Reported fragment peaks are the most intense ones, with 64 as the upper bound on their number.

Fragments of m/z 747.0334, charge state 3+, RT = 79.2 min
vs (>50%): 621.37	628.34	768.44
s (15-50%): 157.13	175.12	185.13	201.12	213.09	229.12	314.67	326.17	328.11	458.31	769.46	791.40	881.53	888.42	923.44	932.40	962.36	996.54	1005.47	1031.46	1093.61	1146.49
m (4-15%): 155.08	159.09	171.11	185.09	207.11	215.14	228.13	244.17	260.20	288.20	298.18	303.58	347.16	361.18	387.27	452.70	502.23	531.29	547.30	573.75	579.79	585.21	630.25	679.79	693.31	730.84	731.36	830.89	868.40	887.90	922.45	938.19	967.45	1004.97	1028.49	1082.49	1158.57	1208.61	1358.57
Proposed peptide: ALGQM(ox)HDYVDPDIFYAVIR
How sure: 95%
Other possibilities: none in contention
Modifications: oxidation on M5
Calculated monoisotopic mass: 2238.0779 Da
Bond coverage: 12 of 18
Source protein: Indoleamine 2,3-dioxygenase 2 (IDO2, E1BPE1)
Protein positions: 217-235
Ion assignments: 157.13 is a2+, 171.11 is int(LG), 175.12 is y1+, 185.09 is int(DP-CO), 185.13 is b2+, 201.12 is int(DI-CO), 213.09 is int(DP), 229.12 is int(DI), 288.20 is y2+, 326.17 is int(PDI), 328.11 is int(DPD), 387.27 is y3+, 458.31 is y4+, 547.30 is y9++, 573.75 is b10++, 621.37 is y5+, 679.79 is b12++, 768.44 is y6+, 868.40 is b8-CH4SO+, 881.53 is y7+, 932.40 is b8+, 967.45 is b17-H2O++, 996.54 is y8+, 1031.46 is b9+, 1082.49 is b10-CH4SO+, 1093.61 is y9+, 1146.49 is b10+, 1208.61 is y10+, 1358.57 is b12+

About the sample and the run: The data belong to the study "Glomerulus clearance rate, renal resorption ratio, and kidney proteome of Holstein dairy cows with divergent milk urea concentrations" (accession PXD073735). Sample organism: Bos taurus. The sample: strain: German Holstein; material: kidney cortex and medulla; medium: total mixed ration, 15% crude protein. Proteins were proteolysed with trypsin. Spectrometer: Q Exactive HF.